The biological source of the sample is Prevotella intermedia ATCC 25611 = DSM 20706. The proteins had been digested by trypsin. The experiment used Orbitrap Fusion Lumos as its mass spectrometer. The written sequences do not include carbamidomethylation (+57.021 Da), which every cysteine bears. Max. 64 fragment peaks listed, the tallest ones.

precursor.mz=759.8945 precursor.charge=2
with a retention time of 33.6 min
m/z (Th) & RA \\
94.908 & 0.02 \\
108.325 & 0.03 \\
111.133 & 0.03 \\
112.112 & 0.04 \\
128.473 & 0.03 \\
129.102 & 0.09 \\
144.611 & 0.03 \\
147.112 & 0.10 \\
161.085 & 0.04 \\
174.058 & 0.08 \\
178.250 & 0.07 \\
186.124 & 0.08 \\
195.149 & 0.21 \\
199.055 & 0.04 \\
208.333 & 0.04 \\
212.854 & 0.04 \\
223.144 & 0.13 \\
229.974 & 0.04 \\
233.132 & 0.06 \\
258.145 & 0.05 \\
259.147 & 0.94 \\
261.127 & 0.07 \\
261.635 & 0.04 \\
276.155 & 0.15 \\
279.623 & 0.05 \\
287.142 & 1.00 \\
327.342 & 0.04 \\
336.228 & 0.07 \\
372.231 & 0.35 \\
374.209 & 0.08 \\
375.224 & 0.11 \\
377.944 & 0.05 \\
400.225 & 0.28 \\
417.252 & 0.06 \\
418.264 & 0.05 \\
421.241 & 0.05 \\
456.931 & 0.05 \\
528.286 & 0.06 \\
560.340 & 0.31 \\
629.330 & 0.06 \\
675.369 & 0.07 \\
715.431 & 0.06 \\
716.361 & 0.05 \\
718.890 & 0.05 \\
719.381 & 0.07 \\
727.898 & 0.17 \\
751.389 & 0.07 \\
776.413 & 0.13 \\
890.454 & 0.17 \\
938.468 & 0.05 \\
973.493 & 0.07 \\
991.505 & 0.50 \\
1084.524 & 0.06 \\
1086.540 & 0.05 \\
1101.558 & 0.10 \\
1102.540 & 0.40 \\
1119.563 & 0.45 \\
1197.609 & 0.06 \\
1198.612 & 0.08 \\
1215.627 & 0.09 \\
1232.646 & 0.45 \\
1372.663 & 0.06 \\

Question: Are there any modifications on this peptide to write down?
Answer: Yes. Mods: acetylation on the N-terminus.

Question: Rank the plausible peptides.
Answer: [Acetyl]-MLLQTNTDGKVEK
P(correct): 85%
Runners-up: something unlisted (15%)

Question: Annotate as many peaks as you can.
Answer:
mz,ion
129.102,y1-H2O
147.112,y1
174.058,b1
186.124,internal GK
258.145,y2-H2O
259.147,a2
276.155,y2
287.142,b2
372.231,a3
375.224,y3
400.225,b3
528.286,b4
560.340,y5
629.330,b5
675.369,y6
776.413,y7
890.454,y8
973.493,y9-H2O
991.505,y9
1101.558,y10-H2O
1102.540,y10-NH3
1119.563,y10
1215.627,y11-NH3
1232.646,y11